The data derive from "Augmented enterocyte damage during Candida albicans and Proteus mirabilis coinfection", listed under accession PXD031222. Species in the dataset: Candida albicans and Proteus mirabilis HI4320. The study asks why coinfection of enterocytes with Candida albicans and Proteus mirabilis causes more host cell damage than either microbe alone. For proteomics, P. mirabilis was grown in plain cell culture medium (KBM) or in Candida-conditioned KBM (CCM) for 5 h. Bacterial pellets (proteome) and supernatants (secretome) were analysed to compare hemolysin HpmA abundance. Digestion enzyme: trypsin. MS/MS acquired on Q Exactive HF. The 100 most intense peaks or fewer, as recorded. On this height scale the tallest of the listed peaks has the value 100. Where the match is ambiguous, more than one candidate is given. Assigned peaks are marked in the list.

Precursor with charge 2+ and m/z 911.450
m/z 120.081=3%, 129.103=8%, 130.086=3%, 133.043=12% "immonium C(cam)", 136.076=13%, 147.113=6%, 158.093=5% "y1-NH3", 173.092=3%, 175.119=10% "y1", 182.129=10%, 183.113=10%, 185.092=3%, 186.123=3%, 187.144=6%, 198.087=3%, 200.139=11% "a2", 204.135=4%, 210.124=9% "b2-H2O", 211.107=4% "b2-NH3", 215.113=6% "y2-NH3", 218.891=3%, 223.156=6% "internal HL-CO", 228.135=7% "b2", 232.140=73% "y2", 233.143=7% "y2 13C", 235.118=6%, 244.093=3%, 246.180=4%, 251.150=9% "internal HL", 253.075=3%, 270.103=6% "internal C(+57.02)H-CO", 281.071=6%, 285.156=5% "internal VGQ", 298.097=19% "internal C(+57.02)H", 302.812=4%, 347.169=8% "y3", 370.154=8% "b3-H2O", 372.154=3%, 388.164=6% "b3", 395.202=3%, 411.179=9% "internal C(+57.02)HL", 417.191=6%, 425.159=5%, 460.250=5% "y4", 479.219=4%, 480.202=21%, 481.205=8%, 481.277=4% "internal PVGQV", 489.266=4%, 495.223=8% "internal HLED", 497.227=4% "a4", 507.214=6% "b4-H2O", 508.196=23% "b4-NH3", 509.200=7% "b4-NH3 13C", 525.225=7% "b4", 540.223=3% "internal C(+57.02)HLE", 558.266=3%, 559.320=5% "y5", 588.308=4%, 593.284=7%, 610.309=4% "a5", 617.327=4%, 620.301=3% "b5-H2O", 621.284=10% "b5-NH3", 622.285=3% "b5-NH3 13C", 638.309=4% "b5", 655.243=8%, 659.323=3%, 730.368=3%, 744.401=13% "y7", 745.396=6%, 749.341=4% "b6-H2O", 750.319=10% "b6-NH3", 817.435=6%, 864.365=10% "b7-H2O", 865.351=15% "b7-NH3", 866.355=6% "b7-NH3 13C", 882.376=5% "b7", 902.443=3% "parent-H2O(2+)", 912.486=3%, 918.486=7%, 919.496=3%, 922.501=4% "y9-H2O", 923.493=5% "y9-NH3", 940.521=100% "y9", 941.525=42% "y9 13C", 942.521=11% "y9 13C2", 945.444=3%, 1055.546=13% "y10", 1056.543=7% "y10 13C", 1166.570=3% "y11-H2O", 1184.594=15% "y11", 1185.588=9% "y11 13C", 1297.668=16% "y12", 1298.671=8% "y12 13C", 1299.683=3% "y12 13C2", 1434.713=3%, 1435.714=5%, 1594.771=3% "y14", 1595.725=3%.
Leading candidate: QVC(+57.02)HLEDPVGQVIDGR (confidence 0.99)
Molecular formula: C76H124N24O26S
Explained intensity: 73%
Bond coverage: 12 of 15
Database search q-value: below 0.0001
Protein: Gamma-glutamyl phosphate reductase (proA, B4EUV1)
Organism: Proteus mirabilis
Residues whose order the peaks leave open: Q1-V2, P8-V9, G10-Q11